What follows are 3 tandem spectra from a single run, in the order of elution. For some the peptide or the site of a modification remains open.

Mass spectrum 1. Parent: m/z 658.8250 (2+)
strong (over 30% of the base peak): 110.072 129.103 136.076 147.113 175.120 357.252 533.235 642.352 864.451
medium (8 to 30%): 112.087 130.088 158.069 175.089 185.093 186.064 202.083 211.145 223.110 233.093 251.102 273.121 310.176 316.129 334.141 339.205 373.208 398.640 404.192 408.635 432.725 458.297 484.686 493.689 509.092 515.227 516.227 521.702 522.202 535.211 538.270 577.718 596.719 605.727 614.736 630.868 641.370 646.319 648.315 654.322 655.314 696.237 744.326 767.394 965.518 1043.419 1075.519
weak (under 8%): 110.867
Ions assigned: y1 (147.113), y2 (310.176), y5 (654.322), y6 (767.394), y7 (864.451), y7^2 (432.725), b2 (251.102), y1-H2O (129.103), y1-NH3 (130.088), b2-H2O (233.093), b3-H2O (334.141), a2 (223.110), int(PLQ) (339.205), imm Y (136.076)
Assignment: YSTTPLQN[Deamidated]TYK
Probability correct: 0.85
Other contenders: YSTTPLQ[Deamidated]NTYK [0.10]
PTMs: deamidation on N8; Monoisotopic mass: 1315.6296 Da; Cleavages seen: 6 of 10; Protein's organism: Saccharomyces cerevisiae

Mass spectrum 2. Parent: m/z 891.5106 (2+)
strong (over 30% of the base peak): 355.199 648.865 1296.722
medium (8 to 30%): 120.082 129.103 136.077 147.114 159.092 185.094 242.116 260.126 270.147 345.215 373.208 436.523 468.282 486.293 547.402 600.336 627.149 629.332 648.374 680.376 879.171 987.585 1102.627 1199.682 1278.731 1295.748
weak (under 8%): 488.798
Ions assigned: y1 (147.114), y10 (987.585), y11 (1102.627), y12 (1199.682), y12^2 (600.336), y13 (1296.722), y13^2 (648.865), b3 (260.126), b4 (373.208), b5 (486.293), y1-H2O (129.103), b3-H2O (242.116), b4-H2O (355.199), b5-H2O (468.282), a4 (345.215)
Assignment: TASLLPPN[Deamidated]SGILGQLTAK
Probability correct: 0.90
PTMs: deamidation on N8; Monoisotopic mass: 1780.9935 Da; Cleavages seen: 7 of 17; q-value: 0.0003; Protein's organism: Saccharomyces cerevisiae

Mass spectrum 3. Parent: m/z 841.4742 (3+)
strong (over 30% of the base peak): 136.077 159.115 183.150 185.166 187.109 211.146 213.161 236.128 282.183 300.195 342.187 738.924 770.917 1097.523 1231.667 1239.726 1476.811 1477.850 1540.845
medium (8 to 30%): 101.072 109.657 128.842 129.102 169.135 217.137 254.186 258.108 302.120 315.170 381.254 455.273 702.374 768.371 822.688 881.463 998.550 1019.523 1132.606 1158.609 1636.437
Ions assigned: y10 (1239.726), y13 (1540.845), y13^2 (770.917), b2 (213.161), b3 (300.195), y1-H2O (129.102), y13-CH4SO^2 (738.924), b3-H2O (282.183), b4-H2O (381.254), a2 (185.166), int(PGM[Oxidation]) (302.120), int(SVQ) (315.170), int(PIM) (342.187), int(PIMI) (455.273), imm Q (101.072), imm Y (136.077)
Assignment: LVSVQPIMIPGM[Oxidation]PLEHLQLVYK picked at isotope +1
Probability correct: 0.55

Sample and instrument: organism=Saccharomyces cerevisiae. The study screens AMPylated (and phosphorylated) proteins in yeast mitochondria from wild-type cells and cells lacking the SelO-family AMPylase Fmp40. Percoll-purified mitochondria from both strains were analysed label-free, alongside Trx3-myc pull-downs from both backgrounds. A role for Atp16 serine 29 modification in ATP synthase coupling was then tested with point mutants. Conditions of this sample: material: mitochondria; genotype: wild type; method: Orbitrap Exploris 480, DDA positive mode. Enzyme used for proteolysis: trypsin. Frag. method: HCD.